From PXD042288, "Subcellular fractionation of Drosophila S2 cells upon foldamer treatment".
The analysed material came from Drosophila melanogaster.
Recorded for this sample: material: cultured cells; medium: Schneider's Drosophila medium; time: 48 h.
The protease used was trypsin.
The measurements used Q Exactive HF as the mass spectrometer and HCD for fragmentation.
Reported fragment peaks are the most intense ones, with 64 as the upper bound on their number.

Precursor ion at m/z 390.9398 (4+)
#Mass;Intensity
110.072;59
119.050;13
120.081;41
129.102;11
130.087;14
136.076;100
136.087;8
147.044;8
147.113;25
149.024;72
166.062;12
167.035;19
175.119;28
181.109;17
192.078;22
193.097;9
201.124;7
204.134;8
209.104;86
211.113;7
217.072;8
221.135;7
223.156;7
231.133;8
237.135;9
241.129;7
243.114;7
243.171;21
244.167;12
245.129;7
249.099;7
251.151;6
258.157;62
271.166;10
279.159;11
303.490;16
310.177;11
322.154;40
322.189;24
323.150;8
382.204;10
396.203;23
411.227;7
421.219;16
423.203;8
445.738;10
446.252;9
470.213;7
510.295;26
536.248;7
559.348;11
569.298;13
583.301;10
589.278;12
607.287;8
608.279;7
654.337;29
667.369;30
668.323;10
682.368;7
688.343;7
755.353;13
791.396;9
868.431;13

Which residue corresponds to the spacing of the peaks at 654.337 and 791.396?
With a residue mass of 137.059, histidine (H) matches the gap of 137.059.

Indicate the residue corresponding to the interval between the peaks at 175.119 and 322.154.
Observed 147.035, residue mass 147.035, matched to methionine (M) with oxidation.

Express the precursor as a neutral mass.
The value is 1559.730 Da, the product of (m/z − 1.00728) and 4.

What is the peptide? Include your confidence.
1. AHIFGQHVADYM[Oxidation]R [very high]

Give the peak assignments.
imm(H) = 110.072; imm(F) = 120.081; imm(Y) = 136.076; y1 = 175.119; a2 = 181.109; b2 = 209.104; y3-CH4SO++ = 211.113; int(HI-CO) = 223.156; int(HV) = 237.135; y3++ = 243.114; int(HI) = 251.151; y2-CH4SO = 258.157; y2 = 322.154; b3 = 322.189; int(GQH) = 323.150; b7++ = 396.203; y3-CH4SO = 421.219; int(HVAD) = 423.203; b8++ = 445.738; int(FGQH) = 470.213; y4-CH4SO = 536.248; y5-CH4SO = 607.287; b6 = 654.337; y11-NH3++ = 668.323; b7 = 791.396

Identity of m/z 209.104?
The m/z 209.104 peak is b2, meaning the first 2 residues (AH), charge 1+.

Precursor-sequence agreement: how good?
m/z (calc) = 390.9399; error = -0.2 ppm.

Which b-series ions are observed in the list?
b2, b3, b6, b7 and b8.